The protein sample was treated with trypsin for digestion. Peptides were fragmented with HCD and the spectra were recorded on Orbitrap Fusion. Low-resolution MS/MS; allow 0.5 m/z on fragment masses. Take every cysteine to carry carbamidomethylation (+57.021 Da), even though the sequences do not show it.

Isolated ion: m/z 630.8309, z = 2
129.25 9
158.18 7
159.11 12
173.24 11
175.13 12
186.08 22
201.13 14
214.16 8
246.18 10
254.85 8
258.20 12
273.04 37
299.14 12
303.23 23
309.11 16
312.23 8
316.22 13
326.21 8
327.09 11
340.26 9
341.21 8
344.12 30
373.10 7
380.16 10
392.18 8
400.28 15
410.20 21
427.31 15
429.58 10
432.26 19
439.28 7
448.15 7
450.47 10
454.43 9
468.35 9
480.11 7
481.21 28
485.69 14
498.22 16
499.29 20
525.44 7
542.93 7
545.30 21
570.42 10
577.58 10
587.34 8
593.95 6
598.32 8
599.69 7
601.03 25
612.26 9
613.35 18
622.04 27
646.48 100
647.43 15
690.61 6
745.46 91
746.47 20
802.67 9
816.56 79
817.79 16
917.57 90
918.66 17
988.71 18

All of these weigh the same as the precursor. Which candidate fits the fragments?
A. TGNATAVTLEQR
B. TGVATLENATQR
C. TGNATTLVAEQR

A, i.e. TGNATAVTLEQR. For the b and y ions, the match counts are 13 for A, 5 for B and 9 for C.

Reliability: 99%
Fragment ions: 175.13 is y1 | 303.23 is y2 | 432.26 is y3 | 545.30 is y4 | 646.48 is y5 | 745.46 is y6 | 816.56 is y7 | 917.57 is y8 | 988.71 is y9 | 159.11 is b2 | 273.04 is b3 | 344.12 is b4 | 158.18 is y1-NH3 | 542.93 is y10-H2O²⁺ | 326.21 is b4-H2O | 327.09 is b4-NH3 | 427.31 is b5-H2O | 498.22 is b6-H2O | 499.29 is b6-NH3 | 598.32 is b7-NH3 | 316.22 is a4 | 622.04 is precursor-H2O²⁺ | 647.43 is y5 iso1 | 746.47 is y6 iso1 | 918.66 is y8 iso1